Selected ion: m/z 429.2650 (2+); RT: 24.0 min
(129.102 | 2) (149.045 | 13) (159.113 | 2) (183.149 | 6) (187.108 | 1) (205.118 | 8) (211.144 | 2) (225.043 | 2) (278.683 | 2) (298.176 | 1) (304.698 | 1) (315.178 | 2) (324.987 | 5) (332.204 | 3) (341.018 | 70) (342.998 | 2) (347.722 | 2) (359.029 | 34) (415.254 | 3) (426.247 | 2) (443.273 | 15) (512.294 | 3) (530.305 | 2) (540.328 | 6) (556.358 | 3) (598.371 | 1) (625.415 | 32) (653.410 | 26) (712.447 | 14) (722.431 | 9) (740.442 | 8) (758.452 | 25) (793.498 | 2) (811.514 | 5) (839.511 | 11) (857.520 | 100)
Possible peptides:
#1 RTGKPLSV, probability 99%
Formula: C37H68N12O11; Theoretical neutral mass: 856.5131 Da; Error: +2.8 ppm; Protein match: V-type proton ATPase catalytic subunit A (ATP6V1A, P38606); Location: 81-88; Species: Homo sapiens; Measured neutral mass: 856.515 Da; Order not fixed by the main ion series: R1-G3
Fragment ions: y2-H2O (187.108); y2 (205.118); b3 (315.178); y4 (415.254); b4-NH3 (426.247); b4 (443.273); b5 (540.328); a6 (625.415); b6 (653.410); a7 (712.447); b7-H2O (722.431); b7 (740.442); parent (857.520)

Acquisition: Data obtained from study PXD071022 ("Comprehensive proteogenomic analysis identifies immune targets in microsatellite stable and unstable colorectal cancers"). The sample was sourced from Homo sapiens. The sample: material: primary tumor tissue (colon); clinical group: colorectal adenocarcinoma; extract: HLA class I peptides (W6/32 immunoprecipitation). Keep in mind that nobody digested this sample with a protease before measuring it. MS used: Orbitrap Ascend.